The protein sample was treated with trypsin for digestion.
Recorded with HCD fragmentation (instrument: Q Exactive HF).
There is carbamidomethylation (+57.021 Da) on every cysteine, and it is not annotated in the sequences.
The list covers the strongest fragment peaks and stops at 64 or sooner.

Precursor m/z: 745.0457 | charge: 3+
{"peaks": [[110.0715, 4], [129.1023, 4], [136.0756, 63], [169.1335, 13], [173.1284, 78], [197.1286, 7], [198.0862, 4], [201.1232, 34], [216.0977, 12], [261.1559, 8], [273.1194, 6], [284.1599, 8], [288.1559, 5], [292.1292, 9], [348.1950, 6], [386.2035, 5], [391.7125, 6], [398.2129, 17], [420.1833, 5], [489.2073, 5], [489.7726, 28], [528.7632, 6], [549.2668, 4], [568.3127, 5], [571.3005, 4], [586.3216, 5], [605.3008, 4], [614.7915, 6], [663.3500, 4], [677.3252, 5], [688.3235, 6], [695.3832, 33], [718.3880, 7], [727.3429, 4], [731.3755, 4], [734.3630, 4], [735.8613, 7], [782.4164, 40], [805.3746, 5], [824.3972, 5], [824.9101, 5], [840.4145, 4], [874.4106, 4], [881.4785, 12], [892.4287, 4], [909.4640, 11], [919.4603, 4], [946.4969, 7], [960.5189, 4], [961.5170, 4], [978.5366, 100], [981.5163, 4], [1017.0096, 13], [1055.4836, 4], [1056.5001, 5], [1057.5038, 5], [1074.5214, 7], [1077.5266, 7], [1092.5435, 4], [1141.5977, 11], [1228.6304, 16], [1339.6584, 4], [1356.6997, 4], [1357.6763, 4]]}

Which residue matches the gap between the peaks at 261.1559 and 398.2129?
The observed gap, 137.0570, agrees with the residue mass of histidine (H), 137.0589.

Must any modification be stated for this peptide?
No.

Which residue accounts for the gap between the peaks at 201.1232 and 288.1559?
Gap of 87.0327 observed, consistent with residue mass 87.0320 for serine (S).

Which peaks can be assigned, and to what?
261.1559	y2+ +NK
398.2129	y3+ +H
695.3832	y6+ +PSI
348.1950	y6++
782.4164	y7+ +S
391.7125	y7++
881.4785	y8+ +V
978.5366	y9+ +P
489.7726	y9++
1141.5977	y10+ +Y
571.3005	y10++
1228.6304	y11+ +S
1356.6997	y12+ +Q
909.4640	y16++
1017.0096	y18++ +SQ
201.1232	b2+ +SL
288.1559	b3+ +S
586.3216	b6+ +QGL
1092.5435	b10+
129.1023	y1-H2O+
960.5189	y9-H2O+
961.5170	y9-NH3+
1339.6584	y12-NH3+
734.3630	y13-NH3++
568.3127	b6-H2O+
731.3755	b7-H2O+
1074.5214	b10-H2O+
173.1284	a2+
169.1335	int(PV-CO)
197.1286	int(PV)
198.0862	int(SQ-H2O)
216.0977	int(SQ)
273.1194	int(SQG)
284.1599	int(PVS)
292.1292	int(YQ)
386.2035	int(LSQG)
110.0715	immonium H
136.0756	immonium Y

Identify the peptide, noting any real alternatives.
SLSQGLYQQSYPVSPSIHNK (0.99)

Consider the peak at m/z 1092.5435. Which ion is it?
The signal at m/z 1092.5435 corresponds to b10+, namely the first 10 residues (SLSQGLYQQS), charge 1+.

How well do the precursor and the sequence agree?
Compared with the calculated m/z (745.0464), the error amounts to -1.0 ppm.